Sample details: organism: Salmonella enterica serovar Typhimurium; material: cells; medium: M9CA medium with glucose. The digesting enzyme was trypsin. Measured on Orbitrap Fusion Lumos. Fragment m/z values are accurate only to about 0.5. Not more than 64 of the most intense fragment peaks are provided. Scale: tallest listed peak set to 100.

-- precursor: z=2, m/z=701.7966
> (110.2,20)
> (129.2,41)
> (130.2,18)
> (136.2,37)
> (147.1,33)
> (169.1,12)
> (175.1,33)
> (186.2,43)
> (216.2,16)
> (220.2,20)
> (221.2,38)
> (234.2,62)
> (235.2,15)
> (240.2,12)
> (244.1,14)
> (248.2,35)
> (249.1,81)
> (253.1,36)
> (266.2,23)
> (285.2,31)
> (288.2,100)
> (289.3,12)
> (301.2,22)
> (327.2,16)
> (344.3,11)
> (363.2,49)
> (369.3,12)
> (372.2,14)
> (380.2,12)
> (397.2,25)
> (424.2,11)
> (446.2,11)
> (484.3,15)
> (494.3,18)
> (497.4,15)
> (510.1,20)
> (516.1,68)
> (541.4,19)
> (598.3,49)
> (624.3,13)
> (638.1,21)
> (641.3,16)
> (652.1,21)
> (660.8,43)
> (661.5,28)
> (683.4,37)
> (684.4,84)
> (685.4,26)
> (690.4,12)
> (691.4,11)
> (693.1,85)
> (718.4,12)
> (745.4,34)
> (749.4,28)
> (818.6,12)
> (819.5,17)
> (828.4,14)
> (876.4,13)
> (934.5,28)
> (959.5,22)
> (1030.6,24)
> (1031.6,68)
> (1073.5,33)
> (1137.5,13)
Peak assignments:
147.1 → y1 +K
234.2 → y2 +S
397.2 → y3 +Y
484.3 → y4 +S
541.4 → y5 +G
598.3 → y6 +G
745.4 → y7 +F
876.4 → y8 +M
1137.5 → y10 +NM[Oxidation]
638.1 → y11^2 +H
266.2 → b2 +QH
380.2 → b3 +N
129.2 → y1-H2O
216.2 → y2-H2O
248.2 → b2-H2O
249.1 → b2-NH3
363.2 → b3-NH3
510.1 → b4-NH3
641.3 → b5-NH3
693.1 → parent-H2O^2
110.2 → immonium H
136.2 → immonium Y
Candidate sequences:
  QHNM[Oxidation]MFGGSYSK (strong)
  QHNMM[Oxidation]FGGSYSK (very weak)
These differ only in where the modification sits.
Precursor mass error: -1.4 ppm; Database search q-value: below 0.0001; Order taken from the database: none